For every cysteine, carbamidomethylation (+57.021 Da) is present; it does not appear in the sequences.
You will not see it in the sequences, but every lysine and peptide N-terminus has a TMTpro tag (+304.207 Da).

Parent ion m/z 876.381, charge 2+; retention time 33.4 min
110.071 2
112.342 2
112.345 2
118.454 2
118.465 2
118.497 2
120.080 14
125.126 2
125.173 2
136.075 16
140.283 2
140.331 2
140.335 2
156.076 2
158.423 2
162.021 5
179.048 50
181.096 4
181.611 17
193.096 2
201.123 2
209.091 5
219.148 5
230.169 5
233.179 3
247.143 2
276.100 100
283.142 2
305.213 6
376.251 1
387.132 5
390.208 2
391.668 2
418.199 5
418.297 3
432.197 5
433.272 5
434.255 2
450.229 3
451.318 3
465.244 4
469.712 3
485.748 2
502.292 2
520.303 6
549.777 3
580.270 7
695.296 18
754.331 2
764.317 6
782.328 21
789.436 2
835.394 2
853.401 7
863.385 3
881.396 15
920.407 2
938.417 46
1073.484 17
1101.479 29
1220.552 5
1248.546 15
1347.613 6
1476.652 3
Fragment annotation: [(179.048, "y1 +C"), (276.100, "y2 +P"), (465.244, "b1 +C"), (580.270, "b2 +D"), (695.296, "b3 +D"), (782.328, "b4 +S"), (881.396, "b5 +V"), (938.417, "b6 +G"), (1101.479, "b7 +Y"), (1248.546, "b8 +F"), (1347.613, "b9 +V"), (1476.652, "b10 +E"), (387.132, "y3-H2O"), (764.317, "b4-H2O"), (863.385, "b5-H2O"), (920.407, "b6-H2O"), (754.331, "a4"), (853.401, "a5"), (1073.484, "a7"), (1220.552, "a8"), (219.148, "FV-CO internal"), (247.143, "FV internal"), (120.080, "imm F"), (136.075, "imm Y"), (305.213, "tag ion")]
Best match: CDDSVGYFVEPC - 0.99
Cleavages seen: 11 of 11
Neutral mass: 1750.747 Da
Peptide ends: one end was not made by the enzyme
Stretches of unproven order: none

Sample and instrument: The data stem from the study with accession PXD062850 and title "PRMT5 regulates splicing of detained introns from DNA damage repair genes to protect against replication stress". The sample under study is from Homo sapiens. Experimental condition: material: Merkel cell carcinoma cells. Digest: trypsin. Fragmentation: HCD; instrument: Orbitrap Eclipse.